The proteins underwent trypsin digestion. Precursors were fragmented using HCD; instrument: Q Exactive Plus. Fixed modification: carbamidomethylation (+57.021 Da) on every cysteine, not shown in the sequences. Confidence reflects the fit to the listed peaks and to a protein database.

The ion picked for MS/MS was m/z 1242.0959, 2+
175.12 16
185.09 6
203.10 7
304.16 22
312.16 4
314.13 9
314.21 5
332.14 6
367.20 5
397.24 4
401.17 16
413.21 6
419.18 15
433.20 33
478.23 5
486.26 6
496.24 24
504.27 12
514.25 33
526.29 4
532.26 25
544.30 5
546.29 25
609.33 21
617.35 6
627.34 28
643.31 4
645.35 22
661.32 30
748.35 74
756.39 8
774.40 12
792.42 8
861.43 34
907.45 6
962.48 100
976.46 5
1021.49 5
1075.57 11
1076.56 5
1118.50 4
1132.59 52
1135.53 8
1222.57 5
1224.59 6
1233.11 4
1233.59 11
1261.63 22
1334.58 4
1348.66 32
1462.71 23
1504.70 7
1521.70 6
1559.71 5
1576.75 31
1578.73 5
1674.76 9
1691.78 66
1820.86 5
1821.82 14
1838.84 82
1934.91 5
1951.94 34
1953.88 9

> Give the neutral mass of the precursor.
A neutral mass of 2482.177 Da follows from (m/z − 1.00728) × 2.

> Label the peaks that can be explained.
y1: 175.12
y2: 304.16
y3: 433.20
y4: 546.29
y5: 661.32
y6: 748.35
y7: 861.43
y8: 962.48
y9: 1075.57
y10: 1132.59
y11: 1261.63
y12: 1348.66
y13: 1462.71
y14: 1576.75
y15: 1691.78
y16: 1838.84
y17: 1951.94
y17²⁺: 976.46
b2: 203.10
b3: 332.14
b4: 419.18
b5: 532.26
b6: 645.35
b7: 792.42
b8: 907.45
b9: 1021.49
b10: 1135.53
b11: 1222.57
b14: 1521.70
y5-H2O: 643.31
y14-NH3: 1559.71
y15-NH3: 1674.76
y16-NH3: 1821.82
y17-NH3: 1934.91
b2-H2O: 185.09
b3-H2O: 314.13
b4-H2O: 401.17
b5-H2O: 514.25
b6-H2O: 627.34
b7-H2O: 774.40
b10-NH3: 1118.50
b12-NH3: 1334.58
b14-NH3: 1504.70
a5: 504.27
a6: 617.35
parent-NH3²⁺: 1233.59
internal-SLL: 314.21

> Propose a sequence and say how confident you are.
- TTESLLFDNNSEGITLSDIEER - 99%

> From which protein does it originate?
Basement membrane-specific heparan sulfate proteoglycan core protein (WBGene00099475, A0A8R1YA67, Pristionchus pacificus), residues 1374 to 1395.